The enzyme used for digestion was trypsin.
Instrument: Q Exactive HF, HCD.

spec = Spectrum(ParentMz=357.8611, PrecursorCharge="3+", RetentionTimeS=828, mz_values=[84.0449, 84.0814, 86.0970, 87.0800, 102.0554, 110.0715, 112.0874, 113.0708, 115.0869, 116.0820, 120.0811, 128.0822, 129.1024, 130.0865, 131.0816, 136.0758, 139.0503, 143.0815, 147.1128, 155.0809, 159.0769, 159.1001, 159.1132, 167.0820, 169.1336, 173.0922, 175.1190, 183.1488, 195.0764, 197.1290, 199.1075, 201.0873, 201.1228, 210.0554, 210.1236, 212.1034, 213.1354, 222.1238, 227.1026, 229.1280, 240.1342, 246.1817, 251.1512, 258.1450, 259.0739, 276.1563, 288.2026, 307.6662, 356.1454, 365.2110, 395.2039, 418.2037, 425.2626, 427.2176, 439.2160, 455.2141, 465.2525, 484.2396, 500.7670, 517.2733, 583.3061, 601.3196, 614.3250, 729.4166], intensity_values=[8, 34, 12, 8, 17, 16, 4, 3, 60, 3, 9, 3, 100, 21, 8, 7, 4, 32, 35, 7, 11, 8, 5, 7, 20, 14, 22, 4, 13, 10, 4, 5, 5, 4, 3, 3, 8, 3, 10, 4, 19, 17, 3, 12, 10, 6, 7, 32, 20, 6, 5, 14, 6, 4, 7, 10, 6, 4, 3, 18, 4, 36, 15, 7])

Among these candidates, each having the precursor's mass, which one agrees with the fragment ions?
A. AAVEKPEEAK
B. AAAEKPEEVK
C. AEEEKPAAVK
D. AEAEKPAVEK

Answer: B
Matched b and y ions: 4 for A, 8 for B, 5 for C and 4 for D.

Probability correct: 0.99
Assigned peaks: 84.0449 imm E-H2O, 84.0814 imm K-NH3, 102.0554 imm E, 115.0869 a2, 129.1024 y1-H2O, 130.0865 y1-NH3, 143.0815 b2, 147.1128 y1, 246.1817 y2, 356.1454 internal PEE, 365.2110 y6^2+, 455.2141 internal PEEV, 465.2525 y8^2+, 484.2396 internal EKPE, 500.7670 y9^2+, 583.3061 y5-H2O, 601.3196 y5, 729.4166 y6